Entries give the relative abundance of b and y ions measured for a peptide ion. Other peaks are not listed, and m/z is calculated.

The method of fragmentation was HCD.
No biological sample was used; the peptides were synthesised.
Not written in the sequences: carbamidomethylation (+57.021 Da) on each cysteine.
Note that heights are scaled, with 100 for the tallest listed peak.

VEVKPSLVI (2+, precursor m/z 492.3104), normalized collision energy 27
132.102 [47] y1
229.118 [32] b2
231.170 [17] y2
328.187 [5] b3
377.229 [7] b7++
426.763 [2] b8++
456.282 [3] b4
528.339 [10] y5
553.334 [4] b5
640.366 [3] b6
656.434 [7] y6
753.451 [100] b7
755.503 [25] y7
852.519 [45] b8
884.545 [9] y8

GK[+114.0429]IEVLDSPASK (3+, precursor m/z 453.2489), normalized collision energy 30
147.113 [9] y1
201.621 [7] y4++
234.145 [18] y2
245.137 [2] y5++
271.650 [3] b4++
300.167 [15] b2
305.182 [6] y3
321.184 [1] b5++
359.193 [4] y7++
402.235 [49] y4
413.251 [17] b3
489.267 [46] y5
542.293 [31] b4
604.294 [100] y6
641.362 [56] b5
717.378 [38] y7
754.446 [2] b6
816.446 [12] y8
869.473 [1] b7
945.489 [2] y9

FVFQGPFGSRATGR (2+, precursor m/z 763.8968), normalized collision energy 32
175.119 [65] y1
247.144 [100] b2
394.213 [23] b3
404.225 [20] y4
474.754 [32] y9++
503.265 [23] y10++
567.294 [26] y11++
640.828 [86] y12++
690.363 [28] y13++
948.501 [19] y9
1005.522 [32] y10
1123.568 [17] b10

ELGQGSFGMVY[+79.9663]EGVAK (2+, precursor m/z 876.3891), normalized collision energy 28
147.113 [13] y1
218.150 [14] y2
243.134 [34] b2
300.155 [3] b3
374.240 [12] y4
503.282 [14] y5
746.312 [52] y6
755.326 [6] y14++
845.380 [41] y7
976.421 [25] y8
1033.442 [100] y9
1180.511 [57] y10
1267.543 [32] y11
1324.564 [59] y12
1509.644 [6] y14